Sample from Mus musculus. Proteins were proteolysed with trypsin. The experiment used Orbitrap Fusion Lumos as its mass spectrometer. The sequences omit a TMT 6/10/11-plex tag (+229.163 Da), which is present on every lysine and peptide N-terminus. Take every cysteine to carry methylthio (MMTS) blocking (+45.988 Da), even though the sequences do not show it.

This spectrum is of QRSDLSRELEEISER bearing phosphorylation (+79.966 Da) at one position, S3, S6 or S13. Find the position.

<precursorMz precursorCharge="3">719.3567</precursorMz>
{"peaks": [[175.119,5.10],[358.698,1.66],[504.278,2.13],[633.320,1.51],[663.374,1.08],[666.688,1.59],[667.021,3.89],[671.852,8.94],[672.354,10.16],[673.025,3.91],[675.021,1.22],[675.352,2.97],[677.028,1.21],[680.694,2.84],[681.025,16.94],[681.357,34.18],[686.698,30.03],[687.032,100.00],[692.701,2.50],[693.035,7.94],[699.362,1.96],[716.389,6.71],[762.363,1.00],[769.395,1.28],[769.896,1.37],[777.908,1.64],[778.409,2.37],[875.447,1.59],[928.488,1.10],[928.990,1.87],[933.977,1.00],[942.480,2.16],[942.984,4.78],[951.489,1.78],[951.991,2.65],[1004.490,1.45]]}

Ion(s) b4++ at 358.698 and b4 at 716.389: match for S6, no match for S3. The modification must be on S6, not on S13, to fit y4 at 504.278, y5 at 633.320 and y7 at 875.447. The modification is located at S6, i.e. QRSDLS(ph)RELEEISER.

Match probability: 99%
Identified fragments: 175.119 y1 | 504.278 y4 | 633.320 y5 | 762.363 y6 | 875.447 y7 | 1004.490 y8 | 716.389 b4 | 358.698 b4++ | 671.852 y11-H3PO4++ | 699.362 b4-NH3 | 777.908 b11-H3PO4++ | 942.480 b14-H3PO4++ | 686.698 precursor-H3PO4+++ | 672.354 y11-H3PO4++ isotope | 778.409 b11-H3PO4++ isotope | 942.984 b14-H3PO4++ isotope